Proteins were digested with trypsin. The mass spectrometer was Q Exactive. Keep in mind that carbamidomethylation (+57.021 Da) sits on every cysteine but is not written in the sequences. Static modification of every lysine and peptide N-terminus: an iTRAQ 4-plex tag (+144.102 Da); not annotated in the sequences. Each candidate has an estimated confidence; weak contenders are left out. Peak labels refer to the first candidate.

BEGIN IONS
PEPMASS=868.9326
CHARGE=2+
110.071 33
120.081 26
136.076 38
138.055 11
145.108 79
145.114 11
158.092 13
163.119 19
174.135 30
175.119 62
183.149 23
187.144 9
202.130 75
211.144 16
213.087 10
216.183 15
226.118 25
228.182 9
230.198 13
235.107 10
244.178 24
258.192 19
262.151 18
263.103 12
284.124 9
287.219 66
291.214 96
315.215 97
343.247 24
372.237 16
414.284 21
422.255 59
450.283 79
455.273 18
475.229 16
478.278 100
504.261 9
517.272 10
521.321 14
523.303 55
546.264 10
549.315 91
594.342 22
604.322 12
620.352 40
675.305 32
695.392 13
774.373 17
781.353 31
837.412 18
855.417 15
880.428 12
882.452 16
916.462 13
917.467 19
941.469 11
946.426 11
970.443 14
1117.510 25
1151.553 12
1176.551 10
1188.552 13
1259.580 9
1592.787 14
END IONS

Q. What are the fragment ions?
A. y1 +K = 291.214; y2 +M = 422.255; y3 +T = 523.303; y4 +A = 594.342; y5 +T = 695.392; y6 +C = 855.417; y7 +D = 970.443; y8 +F = 1117.510; y9 +A = 1188.552; y10 +A = 1259.580; b1 +G = 202.130; b2 +L = 315.215; b3 +Y = 478.278; b4 +A = 549.315; b5 +A = 620.352; b7 +FD = 882.452; y6-H2O = 837.412; a1 = 174.135; a2 = 287.219; a3 = 450.283; a4 = 521.321; internal-YA = 235.107; internal-FD = 263.103; immonium F = 120.081; immonium Y = 136.076; tag ion = 145.108

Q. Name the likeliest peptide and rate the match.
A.
1. GLYAAFDCTATMK (prob. 99%)

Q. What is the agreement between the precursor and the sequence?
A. The calculated value is m/z 868.9331, and the resulting error is -0.6 ppm.

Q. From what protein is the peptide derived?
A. Pyruvate carboxylase, mitochondrial (Pc, Q05920), residues 843 to 855; the same sequence is also encoded elsewhere (other genes: 1).